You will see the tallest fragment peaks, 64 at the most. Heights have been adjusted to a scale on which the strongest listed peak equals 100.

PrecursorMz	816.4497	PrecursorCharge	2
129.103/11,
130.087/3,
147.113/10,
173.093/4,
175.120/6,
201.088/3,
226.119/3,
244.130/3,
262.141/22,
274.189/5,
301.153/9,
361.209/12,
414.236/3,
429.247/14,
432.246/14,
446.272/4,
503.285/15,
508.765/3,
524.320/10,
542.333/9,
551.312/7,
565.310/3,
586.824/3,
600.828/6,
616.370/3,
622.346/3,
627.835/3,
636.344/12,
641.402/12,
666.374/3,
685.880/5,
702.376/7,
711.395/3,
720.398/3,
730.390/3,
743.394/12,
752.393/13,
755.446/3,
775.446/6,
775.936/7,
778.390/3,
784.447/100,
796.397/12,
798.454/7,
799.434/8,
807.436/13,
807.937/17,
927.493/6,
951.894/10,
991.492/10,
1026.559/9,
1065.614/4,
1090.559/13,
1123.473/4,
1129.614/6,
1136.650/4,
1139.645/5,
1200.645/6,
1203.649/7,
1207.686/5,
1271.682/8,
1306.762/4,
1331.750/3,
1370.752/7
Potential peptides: {"KGDKIVNM[+15.9949]NIAAVDK": 0.99}
Modified residues: oxidation on M8
Formula: C69H122N20O23S
Explained intensity: 81%
Bonds covered: 12 of 14
Taxon: Nitratidesulfovibrio vulgaris
Residues the ladder does not order: G2-D3, M8-N9
Identified fragments:
129.103/11 (y(1)-H2O),
130.087/3 (y(1)-NH3),
147.113/10 (y(1)),
173.093/4 (?),
175.120/6 (?),
201.088/3 (?),
226.119/3 (?),
244.130/3 (y(2)-H2O),
262.141/22 (y(2)),
274.189/5 (?),
301.153/9 (b(3)),
361.209/12 (y(3)),
414.236/3 (y(4)-H2O),
429.247/14 (b(4)),
432.246/14 (y(4)),
446.272/4 (?),
503.285/15 (y(5)),
508.765/3 (b(9) 2+),
524.320/10 (b(5)-H2O),
542.333/9 (b(5)),
551.312/7 (?),
565.310/3 (b(10) 2+),
586.824/3 (?),
600.828/6 (b(11) 2+),
616.370/3 (y(6)),
622.346/3 (?),
627.835/3 (b(12)-NH3 2+),
636.344/12 (b(12) 2+),
641.402/12 (b(6)),
666.374/3 (y(12) 2+),
685.880/5 (b(13) 2+),
702.376/7 (?),
711.395/3 (?),
720.398/3 (y(14)-CH4SO 2+),
730.390/3 (?),
743.394/12 (b(14) 2+),
752.393/13 (y(14) 2+),
755.446/3 (b(7)),
775.446/6 (?),
775.936/7 (?),
778.390/3 (?),
784.447/100 (precursor-CH4SO 2+),
796.397/12 (?),
798.454/7 (?),
799.434/8 (?),
807.436/13 (precursor-H2O 2+),
807.937/17 (precursor-NH3 2+),
927.493/6 (y(9)-CH4SO),
951.894/10 (?),
991.492/10 (y(9)),
1026.559/9 (y(10)-CH4SO),
1065.614/4 (b(10)-CH4SO),
1090.559/13 (y(10)),
1123.473/4 (?),
1129.614/6 (b(10)),
1136.650/4 (b(11)-CH4SO),
1139.645/5 (y(11)-CH4SO),
1200.645/6 (b(11)),
1203.649/7 (y(11)),
1207.686/5 (b(12)-CH4SO),
1271.682/8 (b(12)),
1306.762/4 (b(13)-CH4SO),
1331.750/3 (y(12)),
1370.752/7 (b(13))

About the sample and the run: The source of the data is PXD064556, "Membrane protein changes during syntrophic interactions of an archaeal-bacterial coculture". Species listed for the study: Nitratidesulfovibrio vulgaris str. Hildenborough and Methanococcus maripaludis S2. Recorded for this sample: material: whole cells; medium: CCMA medium, anaerobic, 37 °C; time: stationary phase. Digestion of the proteins employed trypsin. Peptides were fragmented with HCD and the spectra were recorded on Orbitrap Exploris 480.